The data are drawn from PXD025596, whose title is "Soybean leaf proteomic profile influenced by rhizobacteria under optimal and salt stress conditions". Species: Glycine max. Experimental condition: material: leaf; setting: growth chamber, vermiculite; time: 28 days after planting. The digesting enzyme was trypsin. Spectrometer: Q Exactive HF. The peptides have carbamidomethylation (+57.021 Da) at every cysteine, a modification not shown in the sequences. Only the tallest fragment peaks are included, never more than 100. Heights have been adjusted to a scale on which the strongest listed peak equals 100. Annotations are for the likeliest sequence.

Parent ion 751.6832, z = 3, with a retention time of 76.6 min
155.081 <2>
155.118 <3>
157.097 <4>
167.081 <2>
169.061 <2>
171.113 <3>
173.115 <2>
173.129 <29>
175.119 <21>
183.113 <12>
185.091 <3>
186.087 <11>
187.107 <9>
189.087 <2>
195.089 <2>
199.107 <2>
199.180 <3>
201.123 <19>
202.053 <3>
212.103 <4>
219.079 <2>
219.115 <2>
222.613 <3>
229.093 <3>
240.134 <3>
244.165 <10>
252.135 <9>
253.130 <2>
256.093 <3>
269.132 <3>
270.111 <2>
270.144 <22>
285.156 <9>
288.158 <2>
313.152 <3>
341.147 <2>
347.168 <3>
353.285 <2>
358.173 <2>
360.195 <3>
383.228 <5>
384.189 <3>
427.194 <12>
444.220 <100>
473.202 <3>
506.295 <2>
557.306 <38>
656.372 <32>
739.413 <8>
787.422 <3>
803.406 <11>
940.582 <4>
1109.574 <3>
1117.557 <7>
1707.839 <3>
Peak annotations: y1 +R at 175.119; y3 +GD at 347.168; y4 +P at 444.220; y4^2 at 222.613; y5 +L at 557.306; y6 +V at 656.372; y7 +M[Oxidation] at 803.406; b2 +VT at 201.123; b3 +S at 288.158; y4-NH3 at 427.194; y7-CH4SO at 739.413; b2-H2O at 183.113; b3-H2O at 270.144; b4-H2O at 383.228; a2 at 173.129; PG internal at 155.081; TS internal at 189.087; NDK internal at 358.173; M[Oxidation]VL internal at 360.195; NDKD internal at 473.202
Peptide call: VTSIMNDKDEESTM[Oxidation]VLPGDR [60%]; VTSIM[Oxidation]NDKDEESTMVLPGDR [25%]
From protein: Elongation factor Tu, chloroplastic (TUFA, Q43467); Measured neutral mass: 2252.028 Da